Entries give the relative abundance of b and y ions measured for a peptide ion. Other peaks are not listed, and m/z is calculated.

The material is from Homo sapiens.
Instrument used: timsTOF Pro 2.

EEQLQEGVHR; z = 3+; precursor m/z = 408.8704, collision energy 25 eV
312.178 <100> [y2+]  468.268 <86> [y4+]  597.310 <68> [y5+]  725.369 <84> [y6+]  838.453 <17> [y7+]

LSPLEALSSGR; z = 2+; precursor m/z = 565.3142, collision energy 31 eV
319.172 <47> [y3+]  406.204 <53> [y4+]  519.289 <32> [y5+]  590.326 <83> [y6+]  611.340 <37> [b6+]  719.368 <100> [y7+]  832.452 <96> [y8+]  929.505 <69> [y9+]  1016.537 <43> [y10+]

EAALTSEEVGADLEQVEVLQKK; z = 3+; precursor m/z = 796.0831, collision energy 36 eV
201.087 <26> [b2+]  272.124 <26> [b3+]  275.208 <21> [y2+]  385.208 <35> [b4+]  403.266 <30> [y3+]  422.269 <22> [y7++]  486.256 <6> [b5+]  486.298 <32> [y8++]  516.350 <65> [y4+]  573.288 <17> [b6+]
607.361 <19> [y10++]  615.419 <38> [y5+]  664.875 <20> [y11++]  700.393 <37> [y12++]  702.330 <17> [b7+]  728.904 <12> [y13++]  744.461 <47> [y6+]  778.438 <20> [y14++]  831.373 <9> [b8+]  842.959 <25> [y15++]
843.530 <15> [y7+]  907.481 <34> [y16++]  930.441 <13> [b9+]  950.997 <100> [y17++]  971.588 <29> [y8+]  987.463 <16> [b10+]  1001.521 <53> [y18++]  1058.063 <31> [y19++]  1093.581 <15> [y20++]  1100.631 <10> [y9+]
1129.100 <21> [y21++]  1173.527 <16> [b12+]  1213.715 <10> [y10+]  1328.742 <12> [y11+]  1399.779 <7> [y12+]  1456.801 <6> [y13+]  1555.869 <3> [y14+]